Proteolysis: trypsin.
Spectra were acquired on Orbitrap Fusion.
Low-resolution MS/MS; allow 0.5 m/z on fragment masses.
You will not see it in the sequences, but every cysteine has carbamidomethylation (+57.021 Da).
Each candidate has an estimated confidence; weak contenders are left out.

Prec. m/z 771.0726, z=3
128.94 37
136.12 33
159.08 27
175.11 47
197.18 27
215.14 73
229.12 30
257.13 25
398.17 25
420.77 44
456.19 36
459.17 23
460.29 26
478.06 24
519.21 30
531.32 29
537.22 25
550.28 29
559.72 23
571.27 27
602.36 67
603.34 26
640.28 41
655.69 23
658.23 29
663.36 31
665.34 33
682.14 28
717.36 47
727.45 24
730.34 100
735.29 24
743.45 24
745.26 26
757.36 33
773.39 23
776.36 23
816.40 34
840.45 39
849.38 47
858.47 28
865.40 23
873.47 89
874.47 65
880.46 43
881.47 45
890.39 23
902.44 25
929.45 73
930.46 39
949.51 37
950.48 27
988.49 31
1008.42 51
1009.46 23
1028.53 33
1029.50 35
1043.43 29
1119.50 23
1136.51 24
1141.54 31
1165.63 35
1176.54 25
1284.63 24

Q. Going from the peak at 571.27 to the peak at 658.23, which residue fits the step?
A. The spacing comes out at 86.96. That corresponds to serine (S), residue mass 87.03.

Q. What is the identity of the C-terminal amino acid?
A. Arginine (R).

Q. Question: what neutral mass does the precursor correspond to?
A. The neutral mass is 2310.196 Da, from (m/z − 1.00728) × 3.

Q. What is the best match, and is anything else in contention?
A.
#1 RVSIDSVTAVFQQYDAASVVR | very strong

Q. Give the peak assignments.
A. 128.94 a1+ or b2++, 136.12 imm(Y), 175.11 y1+, 229.12 b4++, 257.13 y2-NH3+, 456.19 b4+, 460.29 y4+, 531.32 y5+, 559.72 y10-H2O++, 571.27 b5+, 602.36 y6+, 603.34 y6+ 13C, 640.28 b6-H2O+, 658.23 b6+, 717.36 y7+, 727.45 y13++, 757.36 b7+, 840.45 b8-H2O+, 858.47 b8+, 880.46 y8+, 929.45 b9+, 930.46 b9+ 13C, 1008.42 y9+, 1009.46 y9+ 13C, 1028.53 b10+ or y19++, 1119.50 y10-NH3+, 1136.51 y10+